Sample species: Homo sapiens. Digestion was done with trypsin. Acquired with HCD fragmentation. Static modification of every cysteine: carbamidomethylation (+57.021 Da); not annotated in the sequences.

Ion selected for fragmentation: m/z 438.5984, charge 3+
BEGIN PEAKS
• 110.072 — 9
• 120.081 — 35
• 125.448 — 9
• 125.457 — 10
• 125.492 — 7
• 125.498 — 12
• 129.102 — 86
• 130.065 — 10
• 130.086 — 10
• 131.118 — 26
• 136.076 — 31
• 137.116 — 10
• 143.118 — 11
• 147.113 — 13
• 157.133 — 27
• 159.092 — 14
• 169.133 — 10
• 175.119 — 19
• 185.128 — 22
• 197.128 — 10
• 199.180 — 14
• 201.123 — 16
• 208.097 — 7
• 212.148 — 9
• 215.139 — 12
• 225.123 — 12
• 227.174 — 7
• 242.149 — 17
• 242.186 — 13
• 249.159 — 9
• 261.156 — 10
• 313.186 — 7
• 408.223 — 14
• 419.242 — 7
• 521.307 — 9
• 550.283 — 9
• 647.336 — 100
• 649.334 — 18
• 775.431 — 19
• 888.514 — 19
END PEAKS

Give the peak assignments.
647.34 = y5; 775.43 = y6; 175.12 = y1; 888.51 = y7; 242.15 = b2; 225.12 = b2-NH3; 550.28 = y4; 313.19 = b3; 419.24 = y3

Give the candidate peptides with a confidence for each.
1) LQAILKPMMLR - 99%

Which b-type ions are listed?
b2 and b3.

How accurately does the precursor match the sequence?
m/z calculated: 438.5980. Resulting error: +0.8 ppm.